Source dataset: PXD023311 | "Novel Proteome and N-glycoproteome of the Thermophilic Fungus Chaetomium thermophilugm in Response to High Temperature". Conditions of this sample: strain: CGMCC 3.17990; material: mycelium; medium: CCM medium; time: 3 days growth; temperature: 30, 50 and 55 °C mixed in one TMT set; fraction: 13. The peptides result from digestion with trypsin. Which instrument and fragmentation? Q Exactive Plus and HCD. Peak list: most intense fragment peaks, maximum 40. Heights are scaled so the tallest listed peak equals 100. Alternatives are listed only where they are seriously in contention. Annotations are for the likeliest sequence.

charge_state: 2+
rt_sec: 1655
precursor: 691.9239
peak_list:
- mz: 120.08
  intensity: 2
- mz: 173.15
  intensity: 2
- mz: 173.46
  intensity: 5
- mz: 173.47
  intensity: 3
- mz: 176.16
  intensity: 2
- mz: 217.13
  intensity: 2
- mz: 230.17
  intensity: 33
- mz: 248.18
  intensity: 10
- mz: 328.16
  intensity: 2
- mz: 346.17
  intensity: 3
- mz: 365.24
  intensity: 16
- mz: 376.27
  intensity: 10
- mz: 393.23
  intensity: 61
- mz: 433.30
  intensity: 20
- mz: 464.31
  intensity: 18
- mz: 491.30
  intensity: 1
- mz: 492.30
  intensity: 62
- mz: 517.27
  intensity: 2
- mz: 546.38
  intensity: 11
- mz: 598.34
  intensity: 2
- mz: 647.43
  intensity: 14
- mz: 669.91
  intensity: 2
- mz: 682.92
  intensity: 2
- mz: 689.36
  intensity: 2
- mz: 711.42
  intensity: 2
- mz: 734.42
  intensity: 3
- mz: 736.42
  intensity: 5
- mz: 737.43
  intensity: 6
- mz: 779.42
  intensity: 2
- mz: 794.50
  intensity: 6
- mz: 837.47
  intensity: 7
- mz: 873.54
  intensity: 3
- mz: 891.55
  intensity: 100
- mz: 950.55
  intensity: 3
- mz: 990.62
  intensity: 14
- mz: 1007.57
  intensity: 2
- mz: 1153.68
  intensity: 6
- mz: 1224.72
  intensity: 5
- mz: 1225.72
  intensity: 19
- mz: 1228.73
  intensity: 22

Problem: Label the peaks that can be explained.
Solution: y1 (376.27) | y2 (433.30) | y3 (546.38) | y4 (647.43) | y5 (794.50) | y6 (891.55) | y7 (990.62) | b1 (393.23) | b2 (492.30) | b4 (736.42) | b5 (837.47) | b6 (950.55) | b7 (1007.57) | y6-H2O (873.54) | a1 (365.24) | a2 (464.31) | p-H2O 2+ (682.92) | internal PFT-H2O (328.16) | internal PFT (346.17) | F immonium (120.08) | tag ion (230.17)

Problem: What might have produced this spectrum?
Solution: (tmt)-YVPFTIGK(tmt) (confidence 0.99)

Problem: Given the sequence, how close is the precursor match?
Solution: Theoretical m/z 691.9260; mass error -3.1 ppm.

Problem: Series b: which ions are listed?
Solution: b1, b2, b4, b5, b6 and b7.

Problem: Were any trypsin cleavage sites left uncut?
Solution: No missed cleavages.